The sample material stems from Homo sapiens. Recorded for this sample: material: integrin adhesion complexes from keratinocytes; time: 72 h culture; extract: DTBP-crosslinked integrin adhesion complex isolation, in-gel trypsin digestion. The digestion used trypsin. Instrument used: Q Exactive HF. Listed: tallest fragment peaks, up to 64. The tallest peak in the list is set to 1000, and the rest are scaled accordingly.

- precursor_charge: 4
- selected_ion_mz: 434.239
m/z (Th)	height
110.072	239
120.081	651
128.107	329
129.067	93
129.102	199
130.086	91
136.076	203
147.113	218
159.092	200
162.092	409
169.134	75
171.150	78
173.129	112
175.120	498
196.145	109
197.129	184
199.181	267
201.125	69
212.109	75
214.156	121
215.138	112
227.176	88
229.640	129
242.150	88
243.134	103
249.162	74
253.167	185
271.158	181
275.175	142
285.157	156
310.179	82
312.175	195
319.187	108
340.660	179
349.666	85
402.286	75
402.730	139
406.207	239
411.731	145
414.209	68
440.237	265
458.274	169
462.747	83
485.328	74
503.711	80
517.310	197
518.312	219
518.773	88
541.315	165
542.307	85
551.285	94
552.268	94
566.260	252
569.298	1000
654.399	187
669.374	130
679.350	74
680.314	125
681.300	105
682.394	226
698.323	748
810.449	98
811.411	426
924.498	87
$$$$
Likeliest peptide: [Acetyl]-LREQLQLLEEQHR
Confidence: 0.65
Measured neutral mass: 1732.927 Da
Fragment matches: 110.072 [imm H]; 128.107 [a1]; 175.120 [y1]; 199.181 [int LL-CO]; 212.109 [y3-NH3^2+]; 214.156 [int QL-CO]; 215.138 [int LE-CO]; 227.176 [int LL]; 242.150 [int QL]; 243.134 [int LE]; 285.157 [b4^2+]; 312.175 [y2]; 340.660 [y5-H2O^2+]; 349.666 [y5^2+]; 406.207 [y6^2+]; 414.209 [int REQ]; 440.237 [y3]; 462.747 [y7^2+]; 569.298 [b4]; 654.399 [a5]; 680.314 [y5-H2O]; 681.300 [y5-NH3]; 682.394 [b5]; 698.323 [y5]; 810.449 [b6]; 811.411 [y6]; 924.498 [y7]